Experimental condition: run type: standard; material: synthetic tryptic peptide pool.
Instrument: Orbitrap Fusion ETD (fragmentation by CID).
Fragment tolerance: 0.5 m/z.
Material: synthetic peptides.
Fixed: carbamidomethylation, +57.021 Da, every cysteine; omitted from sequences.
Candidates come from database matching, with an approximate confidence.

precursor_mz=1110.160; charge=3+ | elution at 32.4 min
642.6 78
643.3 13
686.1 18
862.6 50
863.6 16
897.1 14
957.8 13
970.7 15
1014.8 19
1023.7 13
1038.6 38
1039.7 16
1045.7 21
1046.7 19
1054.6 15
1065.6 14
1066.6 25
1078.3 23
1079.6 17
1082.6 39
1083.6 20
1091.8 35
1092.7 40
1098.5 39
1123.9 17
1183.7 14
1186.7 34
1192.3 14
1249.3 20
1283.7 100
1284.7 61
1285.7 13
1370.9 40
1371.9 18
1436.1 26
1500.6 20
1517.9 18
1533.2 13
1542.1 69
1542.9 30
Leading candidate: NTLENCVNHPCQ[Deamidated]ANASFSPPNIYNHSDAR - long shot, 25%; alternatively NTLENCVNHPCQAN[Deamidated]ASFSPPNIYNHSDAR - long shot, 25%; alternatively NTLEN[Deamidated]CVNHPCQANASFSPPNIYNHSDAR - long shot, 10%; alternatively NTLENCVN[Deamidated]HPCQANASFSPPNIYNHSDAR - long shot, 10%
Measured neutral mass: 3327.458 Da
What each peak is under the best match:
y(11)²⁺: 642.6
y(12)²⁺: 686.1
y(7): 862.6
y(7)+i: 863.6
b(18)-H2O²⁺: 1014.8
b(18)²⁺: 1023.7
y(27)³⁺: 1038.6
b(9)-NH3: 1065.6
b(9): 1082.6
b(9)+i: 1083.6
y(21)-H2O²⁺: 1183.7
y(10): 1186.7
y(11): 1283.7
y(11)+i: 1284.7
y(12): 1370.9
y(12)+i: 1371.9
y(13): 1517.9
b(27)²⁺: 1542.1